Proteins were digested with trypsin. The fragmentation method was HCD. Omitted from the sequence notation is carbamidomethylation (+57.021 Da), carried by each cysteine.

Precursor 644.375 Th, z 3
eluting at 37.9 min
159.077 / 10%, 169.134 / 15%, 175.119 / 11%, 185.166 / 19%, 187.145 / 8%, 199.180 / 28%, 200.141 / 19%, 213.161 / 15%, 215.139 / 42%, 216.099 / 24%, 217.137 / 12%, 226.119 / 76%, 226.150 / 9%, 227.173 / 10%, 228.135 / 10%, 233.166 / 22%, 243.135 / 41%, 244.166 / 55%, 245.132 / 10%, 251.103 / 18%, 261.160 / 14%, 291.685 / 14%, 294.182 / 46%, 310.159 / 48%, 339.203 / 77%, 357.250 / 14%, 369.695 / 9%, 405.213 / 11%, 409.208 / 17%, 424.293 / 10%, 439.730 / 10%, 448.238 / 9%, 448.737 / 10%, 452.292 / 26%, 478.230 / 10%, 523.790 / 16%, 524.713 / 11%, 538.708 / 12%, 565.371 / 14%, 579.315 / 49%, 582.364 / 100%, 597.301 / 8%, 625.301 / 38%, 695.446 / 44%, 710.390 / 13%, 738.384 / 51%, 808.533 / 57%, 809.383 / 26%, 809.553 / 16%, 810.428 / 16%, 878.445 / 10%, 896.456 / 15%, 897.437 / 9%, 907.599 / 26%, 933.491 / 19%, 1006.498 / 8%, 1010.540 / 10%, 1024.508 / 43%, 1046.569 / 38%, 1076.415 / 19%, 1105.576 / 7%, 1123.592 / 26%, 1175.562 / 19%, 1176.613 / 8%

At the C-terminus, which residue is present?
K, lysine.

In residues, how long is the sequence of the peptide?
17 amino acid residues.

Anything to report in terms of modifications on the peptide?
No modifications to list.

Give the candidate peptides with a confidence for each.
* KYDAFLASQVILPQIPK (prob. 0.99)

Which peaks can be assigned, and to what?
y2	244.166
y5++	291.685
internal LPQ	339.203
y3	357.250
b6++	369.695
b7++	405.213
b8-H2O++	439.730
b8++	448.737
b4	478.230
y5	582.364
a5	597.301
b5	625.301
y6	695.446
a6	710.390
b6	738.384
y7	808.533
b8-H2O	878.445
b8	896.456
y8	907.599
b9-H2O	1006.498
b9	1024.508
b10-H2O	1105.576
b10	1123.592

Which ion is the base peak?
You are looking at y5 at m/z 582.364, which corresponds to the last 5 residues (PQIPK), charge 1+.

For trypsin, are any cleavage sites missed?
The peptide has 1, after K1.

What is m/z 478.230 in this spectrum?
That peak, m/z 478.230, is b4: the first 4 residues (KYDA), charge 1+.

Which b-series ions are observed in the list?
b4, b5, b6, b7, b8, b9 and b10.